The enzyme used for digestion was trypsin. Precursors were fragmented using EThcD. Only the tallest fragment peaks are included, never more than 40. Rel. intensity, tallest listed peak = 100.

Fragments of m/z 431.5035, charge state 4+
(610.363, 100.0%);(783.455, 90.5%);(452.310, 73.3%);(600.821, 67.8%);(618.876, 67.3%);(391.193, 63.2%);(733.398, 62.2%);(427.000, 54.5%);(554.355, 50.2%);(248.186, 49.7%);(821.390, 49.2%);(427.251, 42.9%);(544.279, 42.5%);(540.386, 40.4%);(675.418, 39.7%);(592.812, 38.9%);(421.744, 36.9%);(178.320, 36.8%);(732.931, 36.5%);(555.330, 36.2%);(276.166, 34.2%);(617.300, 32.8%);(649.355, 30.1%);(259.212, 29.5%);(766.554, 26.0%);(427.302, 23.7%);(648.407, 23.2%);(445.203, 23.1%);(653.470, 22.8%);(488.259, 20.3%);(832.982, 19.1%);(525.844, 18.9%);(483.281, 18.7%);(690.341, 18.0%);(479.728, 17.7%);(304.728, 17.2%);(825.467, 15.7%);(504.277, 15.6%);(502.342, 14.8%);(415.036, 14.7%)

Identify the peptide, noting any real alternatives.
1) IKAPILLHFGELDTR (99%)

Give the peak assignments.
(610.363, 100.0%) b11++;(783.455, 90.5%) c14++;(452.310, 73.3%) c8++;(600.821, 67.8%) y10++;(618.876, 67.3%) c11++;(391.193, 63.2%) y3;(733.398, 62.2%) z13++;(427.000, 54.5%) parent-H2O++++;(554.355, 50.2%) c10++;(248.186, 49.7%) unknown;(821.390, 49.2%) z7;(427.251, 42.9%) parent-NH3++++;(544.279, 42.5%) y9++;(540.386, 40.4%) c5;(675.418, 39.7%) c12++;(592.812, 38.9%) z10++;(421.744, 36.9%) unknown;(178.320, 36.8%) unknown;(732.931, 36.5%) c13++;(555.330, 36.2%) unknown;(276.166, 34.2%) y2;(617.300, 32.8%) z5;(649.355, 30.1%) z11++;(259.212, 29.5%) c2;(766.554, 26.0%) c7;(427.302, 23.7%) c4;(648.407, 23.2%) unknown;(445.203, 23.1%) unknown;(653.470, 22.8%) c6;(488.259, 20.3%) z4;(832.982, 19.1%) unknown;(525.844, 18.9%) c9++;(483.281, 18.7%) b13+++;(690.341, 18.0%) y6;(479.728, 17.7%) z8++;(304.728, 17.2%) unknown;(825.467, 15.7%) unknown;(504.277, 15.6%) y4;(502.342, 14.8%) unknown;(415.036, 14.7%) unknown

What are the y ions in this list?
y2, y3, y4, y6, y9 and y10.

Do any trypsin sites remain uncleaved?
Yes; the enzyme missed 1, after K2.

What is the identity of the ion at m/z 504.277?
At m/z 504.277 the ion is y4, which denotes the last 4 residues (LDTR), charge 1+.